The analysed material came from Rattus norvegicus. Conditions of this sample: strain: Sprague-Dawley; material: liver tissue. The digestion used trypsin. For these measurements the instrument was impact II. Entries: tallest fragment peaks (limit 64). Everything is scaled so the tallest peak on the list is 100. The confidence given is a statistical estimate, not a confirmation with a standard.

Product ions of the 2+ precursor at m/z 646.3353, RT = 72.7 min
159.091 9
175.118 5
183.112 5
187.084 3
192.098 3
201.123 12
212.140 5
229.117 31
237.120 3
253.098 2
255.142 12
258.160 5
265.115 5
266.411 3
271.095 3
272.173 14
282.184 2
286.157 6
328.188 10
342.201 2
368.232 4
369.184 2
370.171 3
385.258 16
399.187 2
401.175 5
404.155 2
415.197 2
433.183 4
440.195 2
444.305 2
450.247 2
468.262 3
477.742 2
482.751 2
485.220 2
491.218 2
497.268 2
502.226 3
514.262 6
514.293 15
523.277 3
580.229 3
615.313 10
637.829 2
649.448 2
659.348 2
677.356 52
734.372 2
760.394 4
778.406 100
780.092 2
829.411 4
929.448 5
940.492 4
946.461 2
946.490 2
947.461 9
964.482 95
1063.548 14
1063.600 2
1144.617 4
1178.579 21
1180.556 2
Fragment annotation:
- y1 +R, 175.118
- y2 +P, 272.173
- y3 +L, 385.258
- y4 +E, 514.293
- y5 +Y, 677.356
- y6 +T, 778.406
- y7 +W, 964.482
- y7^2, 482.751
- y8 +V, 1063.548
- y9 +D, 1178.579
- b2 +LD, 229.117
- b3 +V, 328.188
- b4 +W, 514.262
- b5 +T, 615.313
- y2-NH3, 255.142
- y3-NH3, 368.232
- y4-NH3, 497.268
- y5-H2O, 659.348
- y6-H2O, 760.394
- y7-H2O, 946.490
- y7-NH3, 947.461
- y8-H2O^2, 523.277
- a2, 201.123
- parent-NH3^2, 637.829
- internal TY-CO, 237.120
- internal TY, 265.115
- internal DVWT, 502.226
- imm(W), 159.091
Best candidate: LDVWTYELPR [0.99]
Mods: none
Chemical formula: C61H90N14O17
Theoretical neutral mass: 1290.6608 Da
Error: -3.7 ppm
Cleavages seen: 9 of 9
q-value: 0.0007